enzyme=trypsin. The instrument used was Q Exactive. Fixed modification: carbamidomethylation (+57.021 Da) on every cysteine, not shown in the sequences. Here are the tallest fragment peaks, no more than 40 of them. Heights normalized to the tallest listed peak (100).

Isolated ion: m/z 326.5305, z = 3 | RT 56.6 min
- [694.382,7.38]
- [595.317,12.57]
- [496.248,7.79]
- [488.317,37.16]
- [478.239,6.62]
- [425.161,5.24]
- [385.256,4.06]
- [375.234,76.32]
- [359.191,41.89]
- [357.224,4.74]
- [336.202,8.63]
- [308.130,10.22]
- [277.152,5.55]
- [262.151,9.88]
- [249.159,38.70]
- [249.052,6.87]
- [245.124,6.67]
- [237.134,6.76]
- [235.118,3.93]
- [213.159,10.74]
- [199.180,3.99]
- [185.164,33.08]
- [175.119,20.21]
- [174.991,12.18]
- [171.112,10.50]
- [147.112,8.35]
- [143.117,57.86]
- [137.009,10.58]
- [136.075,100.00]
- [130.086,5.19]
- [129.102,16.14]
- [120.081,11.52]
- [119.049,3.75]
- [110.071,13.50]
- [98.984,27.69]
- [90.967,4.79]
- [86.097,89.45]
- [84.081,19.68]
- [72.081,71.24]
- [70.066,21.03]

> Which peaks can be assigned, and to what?
147.112 [y1], 359.191 [y3], 496.248 [y4], 595.317 [y5], 694.382 [y6], 171.112 [b2], 129.102 [y1-18], 130.086 [y1-17], 478.239 [y4-18], 143.117 [a2], 185.164 [int VL-28], 213.159 [int VL], 235.118 [int HP], 237.134 [int VH], 336.202 [int VVH], 70.066 [imm(P)], 72.081 [imm(V)], 84.081 [imm(K-17)], 86.097 [imm(L/I)], 110.071 [imm(H)]

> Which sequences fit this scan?
AVLVVHPDK (prob. 99%)